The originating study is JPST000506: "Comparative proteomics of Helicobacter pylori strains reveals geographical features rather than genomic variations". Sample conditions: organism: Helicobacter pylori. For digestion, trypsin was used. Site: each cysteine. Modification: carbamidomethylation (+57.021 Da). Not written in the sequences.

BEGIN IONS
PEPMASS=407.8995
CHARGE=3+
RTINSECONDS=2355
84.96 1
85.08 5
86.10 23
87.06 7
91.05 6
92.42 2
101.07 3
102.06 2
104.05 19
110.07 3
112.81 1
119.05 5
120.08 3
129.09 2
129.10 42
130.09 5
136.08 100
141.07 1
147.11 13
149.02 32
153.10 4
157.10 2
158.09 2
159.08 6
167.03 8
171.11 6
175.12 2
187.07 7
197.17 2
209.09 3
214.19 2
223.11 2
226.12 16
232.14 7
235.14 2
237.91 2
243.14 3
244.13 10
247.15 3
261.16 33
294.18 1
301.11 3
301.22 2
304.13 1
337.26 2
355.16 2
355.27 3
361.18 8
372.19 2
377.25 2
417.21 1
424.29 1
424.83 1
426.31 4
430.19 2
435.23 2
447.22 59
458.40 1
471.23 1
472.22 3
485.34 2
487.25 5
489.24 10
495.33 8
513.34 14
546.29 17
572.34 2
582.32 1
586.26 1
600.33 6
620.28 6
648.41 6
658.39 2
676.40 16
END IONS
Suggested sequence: KIIASYVGENK
Confidence in the match: 99%
Chemical formula: C55H92N14O17
Calculated monoisotopic mass: 1220.6765 Da
Error: +0.1 ppm
Intensity explained: 66%
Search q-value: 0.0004
Organism: Helicobacter pylori
Peak identities:
| m/z | ion |
|---|---|
| 86.10 | Imm-L/I |
| 87.06 | Imm-N |
| 102.06 | Imm-E |
| 129.10 | y1-H2O |
| 130.09 | y1-NH3 |
| 136.08 | Imm-Y |
| 141.07 | int(AS-H2O) |
| 147.11 | y1 |
| 157.10 | int(VG) |
| 159.08 | int(AS) |
| 187.07 | int(GE) |
| 214.19 | a2 |
| 243.14 | y2-H2O |
| 244.13 | y2-NH3 |
| 261.16 | y2 |
| 301.11 | int(GEN) |
| 337.26 | b3-H2O |
| 355.27 | b3 |
| 372.19 | y3-H2O |
| 426.31 | b4 |
| 430.19 | y4-NH3 |
| 435.23 | int(IASY) |
| 447.22 | y4 |
| 485.34 | a5 |
| 495.33 | b5-H2O |
| 513.34 | b5 |
| 546.29 | y5 |
| 648.41 | a6 |
| 658.39 | b6-H2O |
| 676.40 | b6 |